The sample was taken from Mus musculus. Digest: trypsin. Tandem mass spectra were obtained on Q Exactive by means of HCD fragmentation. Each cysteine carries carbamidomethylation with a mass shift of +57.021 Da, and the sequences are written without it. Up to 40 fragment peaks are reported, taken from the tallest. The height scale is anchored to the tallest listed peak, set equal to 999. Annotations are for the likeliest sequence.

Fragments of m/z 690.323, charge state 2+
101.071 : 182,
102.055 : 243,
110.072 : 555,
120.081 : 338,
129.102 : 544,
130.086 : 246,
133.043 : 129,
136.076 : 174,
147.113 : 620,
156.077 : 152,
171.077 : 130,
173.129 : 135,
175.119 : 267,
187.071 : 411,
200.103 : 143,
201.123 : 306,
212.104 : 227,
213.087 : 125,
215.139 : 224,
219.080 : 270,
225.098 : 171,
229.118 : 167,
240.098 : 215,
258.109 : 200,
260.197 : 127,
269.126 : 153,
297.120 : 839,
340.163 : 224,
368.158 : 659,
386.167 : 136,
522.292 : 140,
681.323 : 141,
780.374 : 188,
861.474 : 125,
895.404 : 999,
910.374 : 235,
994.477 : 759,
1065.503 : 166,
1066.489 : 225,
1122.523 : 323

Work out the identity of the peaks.
895.404 y7+, 297.120 b4-H2O+, 994.477 y8+, 368.158 b5-H2O+, 147.113 y1+, 129.102 y1-H2O+, 187.071 b2+, 120.081 immonium F, 1122.523 y10+, 130.086 y1-NH3+, 102.055 a1+, 240.098 b3-H2O+, 258.109 b3+, 780.374 y6+, 1065.503 y9+, 200.103 int(AGA), 681.323 precursor-H2O++, 522.292 y4+, 386.167 b5+, 260.197 y2+

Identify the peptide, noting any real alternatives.
EGAGAVDEEDFIK, secure, 99%

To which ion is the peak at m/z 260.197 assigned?
The peak at m/z 260.197 comes from y2+, that is, the last 2 residues (IK), charge 1+.

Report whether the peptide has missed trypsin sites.
None were missed.

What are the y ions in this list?
y1, y2, y4, y6, y7, y8, y9 and y10.

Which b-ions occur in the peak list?
b2, b3 and b5.